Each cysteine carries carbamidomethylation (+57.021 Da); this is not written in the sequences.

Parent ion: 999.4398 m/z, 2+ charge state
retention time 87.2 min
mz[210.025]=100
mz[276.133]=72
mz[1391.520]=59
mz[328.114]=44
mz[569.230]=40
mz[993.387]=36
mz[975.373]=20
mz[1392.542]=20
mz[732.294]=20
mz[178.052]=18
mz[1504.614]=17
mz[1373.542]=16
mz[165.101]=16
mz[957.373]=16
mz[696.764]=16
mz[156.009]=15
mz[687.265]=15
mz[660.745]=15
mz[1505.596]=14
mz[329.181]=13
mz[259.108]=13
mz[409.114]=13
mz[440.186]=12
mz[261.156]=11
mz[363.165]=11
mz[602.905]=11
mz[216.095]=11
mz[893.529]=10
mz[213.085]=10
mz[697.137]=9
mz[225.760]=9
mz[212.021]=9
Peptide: SGSAHEYSSSPDDAIFQSL 0.90
Formula: C85H124N22O34 | Calculated monoisotopic mass: 1996.8650 Da | Matched intensity: 46% | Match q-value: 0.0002 | Protein: Carboxypeptidase E (CPE, P16870) | Protein's organism: Homo sapiens | Observed mass: 1996.865 Da
Labelled peaks:
* 216.095 = internal GSA
* 328.114 = internal PDD
* 329.181 = y3-H2O
* 363.165 = internal FQS
* 440.186 = b5
* 569.230 = b6
* 660.745 = b13++
* 687.265 = b14-H2O++
* 732.294 = b7
* 975.373 = b10-H2O
* 993.387 = b10
* 1373.542 = b14-H2O
* 1391.520 = b14
* 1504.614 = b15

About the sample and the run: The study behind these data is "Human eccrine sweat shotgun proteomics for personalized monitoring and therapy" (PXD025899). Biological source: Homo sapiens. Recorded for this sample: run type: pooled QC. The digesting enzyme was trypsin. Spectra from Q Exactive Plus, fragmentation method HCD.